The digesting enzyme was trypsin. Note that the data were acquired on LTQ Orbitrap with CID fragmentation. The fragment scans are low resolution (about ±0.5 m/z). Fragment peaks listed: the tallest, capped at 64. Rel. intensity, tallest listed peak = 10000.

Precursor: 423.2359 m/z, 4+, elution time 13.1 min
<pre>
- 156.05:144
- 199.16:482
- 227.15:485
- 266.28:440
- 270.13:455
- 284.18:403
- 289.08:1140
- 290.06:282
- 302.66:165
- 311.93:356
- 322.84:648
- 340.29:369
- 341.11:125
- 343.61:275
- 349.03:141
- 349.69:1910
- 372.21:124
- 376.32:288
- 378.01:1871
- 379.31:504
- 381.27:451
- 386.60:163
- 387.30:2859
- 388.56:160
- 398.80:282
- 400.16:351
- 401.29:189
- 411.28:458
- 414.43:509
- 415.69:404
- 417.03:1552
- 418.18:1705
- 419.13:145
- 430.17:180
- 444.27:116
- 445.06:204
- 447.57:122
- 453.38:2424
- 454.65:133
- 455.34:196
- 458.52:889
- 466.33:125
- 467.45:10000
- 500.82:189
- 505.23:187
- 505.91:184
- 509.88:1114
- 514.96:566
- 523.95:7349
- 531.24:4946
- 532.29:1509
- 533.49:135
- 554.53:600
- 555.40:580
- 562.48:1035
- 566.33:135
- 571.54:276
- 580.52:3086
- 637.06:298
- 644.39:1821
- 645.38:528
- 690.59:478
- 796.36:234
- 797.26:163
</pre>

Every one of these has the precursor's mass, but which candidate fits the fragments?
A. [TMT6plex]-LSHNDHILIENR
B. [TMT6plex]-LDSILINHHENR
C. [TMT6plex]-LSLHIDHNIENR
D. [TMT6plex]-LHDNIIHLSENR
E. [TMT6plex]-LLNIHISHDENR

Answer A: [TMT6plex]-LSHNDHILIENR. Count the b and y ions that match: 24 for A, 9 for B, 16 for C, 10 for D and 9 for E.

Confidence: high
Peak annotations: 284.18 = b(3)²⁺ | 289.08 = y(2) | 322.84 = y(5)²⁺ | 349.69 = b(7)³⁺ | 379.31 = y(6)²⁺ | 387.30 = b(8)³⁺ | 398.80 = b(5)²⁺ | 400.16 = y(3)-H2O | 418.18 = y(3) | 419.13 = y(3) M+1 | 467.45 = b(6)²⁺ | 523.95 = b(7)²⁺ | 531.24 = y(4) | 532.29 = y(4) M+1 | 562.48 = y(9)²⁺ | 580.52 = b(8)²⁺ | 637.06 = b(9)²⁺ | 644.39 = y(5) | 645.38 = y(5) M+1 | 796.36 = b(5)